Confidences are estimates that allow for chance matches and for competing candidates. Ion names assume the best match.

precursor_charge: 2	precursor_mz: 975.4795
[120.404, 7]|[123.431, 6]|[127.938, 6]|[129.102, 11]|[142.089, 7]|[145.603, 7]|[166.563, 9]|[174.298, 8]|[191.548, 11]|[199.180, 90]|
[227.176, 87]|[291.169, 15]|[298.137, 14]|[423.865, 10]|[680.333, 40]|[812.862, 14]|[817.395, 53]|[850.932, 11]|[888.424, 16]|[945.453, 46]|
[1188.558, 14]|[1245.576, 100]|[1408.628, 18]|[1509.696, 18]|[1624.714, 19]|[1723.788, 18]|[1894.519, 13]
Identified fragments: 291.17 y3 | 680.33 y8 | 817.40 y9 | 888.42 y10 | 945.45 y11 | 1188.56 y13 | 1245.58 y14 | 1408.63 y15 | 1509.70 y16 | 1624.71 y17 | 812.86 y17++ | 1723.79 y18 | 227.18 b2 | 129.10 y1-H2O | 199.18 a2
Call: IIVDTYGGWGAHGGGAFSGK, probability 0.99
Chemical formula: C89H128N24O26
Calculated monoisotopic mass: 1948.9432 Da
Precursor error: +0.7 ppm
Bond coverage: 11 of 19
Observed mass: 1948.944 Da
Order not shown by the fragments: G8-W9, G13-F17, S18-K20

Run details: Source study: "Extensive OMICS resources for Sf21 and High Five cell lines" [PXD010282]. Species in the dataset: Spodoptera frugiperda and Trichoplusia ni. Sample conditions: strain: High Five; material: cells; extract: tryptic peptides, high pH reversed-phase prefractionated; method: MaxQuant Andromeda peak list, HCD FTMS. Digestion of the proteins employed trypsin. Note that fragments of known charge are reported as if singly charged.